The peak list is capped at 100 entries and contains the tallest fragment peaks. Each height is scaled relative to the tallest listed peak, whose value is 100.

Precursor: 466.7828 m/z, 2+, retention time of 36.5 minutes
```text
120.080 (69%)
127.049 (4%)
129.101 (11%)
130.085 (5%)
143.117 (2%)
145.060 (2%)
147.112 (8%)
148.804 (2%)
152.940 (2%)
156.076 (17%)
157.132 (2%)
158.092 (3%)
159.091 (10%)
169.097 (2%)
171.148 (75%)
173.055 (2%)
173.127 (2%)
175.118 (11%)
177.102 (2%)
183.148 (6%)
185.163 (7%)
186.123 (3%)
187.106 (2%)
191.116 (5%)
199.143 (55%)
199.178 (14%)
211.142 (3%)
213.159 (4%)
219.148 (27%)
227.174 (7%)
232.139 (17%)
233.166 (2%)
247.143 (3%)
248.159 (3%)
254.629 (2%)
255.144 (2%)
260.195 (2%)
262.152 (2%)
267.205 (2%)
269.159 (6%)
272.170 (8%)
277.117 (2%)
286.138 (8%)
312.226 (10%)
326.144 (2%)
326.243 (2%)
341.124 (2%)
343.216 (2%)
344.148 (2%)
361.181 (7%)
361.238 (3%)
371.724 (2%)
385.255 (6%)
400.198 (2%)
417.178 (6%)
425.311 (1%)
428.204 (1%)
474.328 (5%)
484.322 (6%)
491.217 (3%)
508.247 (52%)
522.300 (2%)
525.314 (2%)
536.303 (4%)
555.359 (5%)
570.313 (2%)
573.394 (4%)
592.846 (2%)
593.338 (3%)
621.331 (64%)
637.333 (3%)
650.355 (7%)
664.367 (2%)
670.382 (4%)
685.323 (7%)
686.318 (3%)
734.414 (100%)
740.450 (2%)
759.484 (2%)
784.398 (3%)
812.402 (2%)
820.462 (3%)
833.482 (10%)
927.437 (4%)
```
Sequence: VVILFEGR
Match confidence: 99%
PTMs: none | Formula: C44H73N11O11 | Theoretical neutral mass: 931.5491 Da | Error: +2.1 ppm | Share of listed intensity explained: 67% | Cleavages seen: 7 of 7 | Observed mass: 931.551 Da | Residues the ladder does not order: none
Annotation: 734.414 (y6), 171.148 (a2), 120.080 (F immonium), 621.331 (y5), 199.143 (b2), 508.247 (y4), 232.139 (y2), 199.178 (IL-CO internal), 175.118 (y1), 833.482 (y7), 312.226 (b3), 185.163 (VI-CO internal), 361.181 (y3), 227.174 (IL internal), 213.159 (VI internal), 158.092 (y1-NH3), 491.217 (y4-NH3), 254.629 (y4++), 277.117 (FE internal), 326.243 (VIL internal), 425.311 (b4)

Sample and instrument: The digestion used trypsin. Run on Orbitrap Exploris 480, fragmented with HCD.